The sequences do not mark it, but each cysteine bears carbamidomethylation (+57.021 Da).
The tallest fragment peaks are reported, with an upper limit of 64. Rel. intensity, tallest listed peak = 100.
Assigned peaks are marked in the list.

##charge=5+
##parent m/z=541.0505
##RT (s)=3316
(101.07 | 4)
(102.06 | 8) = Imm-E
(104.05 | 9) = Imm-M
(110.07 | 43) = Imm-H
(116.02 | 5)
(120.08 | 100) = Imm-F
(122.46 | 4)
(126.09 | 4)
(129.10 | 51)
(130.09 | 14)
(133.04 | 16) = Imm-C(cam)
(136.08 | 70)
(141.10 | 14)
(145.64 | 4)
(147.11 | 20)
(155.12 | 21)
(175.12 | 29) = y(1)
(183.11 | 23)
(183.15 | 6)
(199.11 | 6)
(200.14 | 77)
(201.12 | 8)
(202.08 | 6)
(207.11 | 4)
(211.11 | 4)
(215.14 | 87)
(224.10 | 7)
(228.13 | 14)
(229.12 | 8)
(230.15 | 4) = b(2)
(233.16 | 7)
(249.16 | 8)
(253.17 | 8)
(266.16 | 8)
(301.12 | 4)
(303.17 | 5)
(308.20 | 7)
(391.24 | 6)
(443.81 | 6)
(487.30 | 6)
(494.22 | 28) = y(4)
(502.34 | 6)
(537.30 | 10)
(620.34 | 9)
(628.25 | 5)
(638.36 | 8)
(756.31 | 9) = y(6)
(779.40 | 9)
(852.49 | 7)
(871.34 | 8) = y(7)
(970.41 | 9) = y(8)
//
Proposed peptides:
1. TKFVCVDGPEFDAHKVDFDGMMR, 90%
Modified residues: only the fixed ones | Elemental formula: C118H177N31O36S3 | Calculated mass: 2700.2135 Da | Matched intensity: 31% | Protein match: Sulfide dehydrogenase subunit beta (sudB, A0A0B7GTU7) | Location: 234-256 | Measured neutral mass: 2700.216 Da | Residues whose order the peaks leave open: T1-K2, F3-K15, F18-D19, G20-M22

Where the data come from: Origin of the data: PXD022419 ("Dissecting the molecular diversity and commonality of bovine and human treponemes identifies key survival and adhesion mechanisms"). The protease here was trypsin. The instrument was Q Exactive.